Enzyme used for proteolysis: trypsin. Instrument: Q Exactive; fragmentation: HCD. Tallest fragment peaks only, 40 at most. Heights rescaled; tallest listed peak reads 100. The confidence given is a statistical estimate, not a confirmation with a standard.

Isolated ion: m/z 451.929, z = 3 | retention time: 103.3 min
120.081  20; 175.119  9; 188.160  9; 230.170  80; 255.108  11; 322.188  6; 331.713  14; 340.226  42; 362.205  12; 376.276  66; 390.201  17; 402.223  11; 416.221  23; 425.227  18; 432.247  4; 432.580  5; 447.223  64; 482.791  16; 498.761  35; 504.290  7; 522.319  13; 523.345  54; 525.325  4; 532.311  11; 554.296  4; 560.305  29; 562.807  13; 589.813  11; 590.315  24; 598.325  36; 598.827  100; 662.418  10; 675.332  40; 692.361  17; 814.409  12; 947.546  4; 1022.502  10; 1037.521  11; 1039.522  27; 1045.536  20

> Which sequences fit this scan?
[+229.1629]-C[+57.0215]GLDRFK[+229.1629] (confident, 99%)

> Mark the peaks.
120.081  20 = Imm-F; 175.119  9 = none; 188.160  9 = none; 230.170  80 = cleaved tag; 255.108  11 = none; 322.188  6 = none; 331.713  14 = y3-17^2; 340.226  42 = y3^2; 362.205  12 = a1; 376.276  66 = y1; 390.201  17 = b1; 402.223  11 = none; 416.221  23 = b5^2; 425.227  18 = none; 432.247  4 = none; 432.580  5 = none; 447.223  64 = b2; 482.791  16 = y6^2; 498.761  35 = none; 504.290  7 = none; 522.319  13 = none; 523.345  54 = y2; 525.325  4 = none; 532.311  11 = a3; 554.296  4 = none; 560.305  29 = b3; 562.807  13 = none; 589.813  11 = none; 590.315  24 = none; 598.325  36 = none; 598.827  100 = none; 662.418  10 = y3-17; 675.332  40 = b4; 692.361  17 = none; 814.409  12 = b5-17; 947.546  4 = y6-17; 1022.502  10 = none; 1037.521  11 = none; 1039.522  27 = none; 1045.536  20 = none

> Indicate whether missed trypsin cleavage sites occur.
No cut occurred after R5, so the count is 1.

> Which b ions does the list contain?
b1, b2, b3, b4 and b5.

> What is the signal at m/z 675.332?
m/z 675.332 corresponds to b4, i.e. the first 4 residues (CGLD), charge 1+.